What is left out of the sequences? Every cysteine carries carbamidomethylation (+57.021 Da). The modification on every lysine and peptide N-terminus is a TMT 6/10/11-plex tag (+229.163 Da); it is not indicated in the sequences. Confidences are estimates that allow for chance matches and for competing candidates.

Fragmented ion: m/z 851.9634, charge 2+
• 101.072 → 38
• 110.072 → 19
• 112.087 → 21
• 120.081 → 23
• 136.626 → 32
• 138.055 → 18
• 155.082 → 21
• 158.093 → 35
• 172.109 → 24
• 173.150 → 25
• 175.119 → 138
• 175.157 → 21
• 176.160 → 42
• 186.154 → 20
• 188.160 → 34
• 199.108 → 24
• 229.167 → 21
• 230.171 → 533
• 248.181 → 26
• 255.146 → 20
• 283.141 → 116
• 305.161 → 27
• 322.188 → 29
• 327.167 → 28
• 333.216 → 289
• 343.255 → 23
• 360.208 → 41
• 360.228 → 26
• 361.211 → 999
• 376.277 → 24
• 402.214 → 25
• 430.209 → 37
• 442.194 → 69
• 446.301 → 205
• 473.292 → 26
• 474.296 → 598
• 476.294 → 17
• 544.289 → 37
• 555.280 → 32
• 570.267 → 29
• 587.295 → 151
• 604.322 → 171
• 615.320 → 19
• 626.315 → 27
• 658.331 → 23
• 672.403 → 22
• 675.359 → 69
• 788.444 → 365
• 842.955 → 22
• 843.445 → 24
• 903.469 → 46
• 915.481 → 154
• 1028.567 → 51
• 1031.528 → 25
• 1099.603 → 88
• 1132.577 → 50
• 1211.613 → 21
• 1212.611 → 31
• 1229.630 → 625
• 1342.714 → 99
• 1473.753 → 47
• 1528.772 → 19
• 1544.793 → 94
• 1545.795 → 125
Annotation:
mz,ion
175.12,y(1) +R
322.19,y(2) +F
604.32,y(5) +PGQ
675.36,y(6) +A
788.44,y(7) +L
903.47,y(8) +D
1031.53,y(9) +Q
1132.58,y(10) +T
1229.63,y(11) +P
615.32,y(11)++
1342.71,y(12) +I
361.21,b(1) +M
474.30,b(2) +I
672.40,b(4) +PT
915.48,b(6) +QD
1028.57,b(7) +L
1099.60,b(8) +A
158.09,y(1)-NH3
305.16,y(2)-NH3
587.30,y(5)-NH3
658.33,y(6)-NH3
1211.61,y(11)-H2O
1212.61,y(11)-NH3
333.22,a(1)
446.30,a(2)
842.96,prec-H2O++
843.45,prec-NH3++
155.08,int. PG
199.11,int. PT
283.14,int. PGQ
327.17,int. PTQ
430.21,int. PGQF
442.19,int. PTQD
555.28,int. PTQDL
626.32,int. PTQDLA
101.07,imm. Q
112.09,imm. R-NH3
120.08,imm. F
230.17,tag ion
Putative peptide: MIPTQDLAPGQFR (very strong, 99%)
Modifications: only the fixed ones | Formula: C73[13C]4H124N19[15N]O21S | Calculated monoisotopic mass: 1701.9075 Da | Precursor error: +2.8 ppm | Explained intensity: 86% | Bonds covered: 10 of 12 | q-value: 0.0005

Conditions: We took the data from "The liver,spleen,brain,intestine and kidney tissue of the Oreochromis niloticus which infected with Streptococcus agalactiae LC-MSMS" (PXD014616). Origin (species): Oreochromis niloticus niloticus. Nile tilapia were infected with a virulent Streptococcus agalactiae strain (HN016) or its attenuated passage-derived strain (YM001), alongside uninfected controls, to study how the pathogen causes acute meningitis. Host tissues were analysed by TMT-labelled quantitative proteomics with high-pH peptide fractionation. Sample conditions: fraction: 5. Proteins were digested with trypsin. Precursors were fragmented using HCD; instrument: Q Exactive.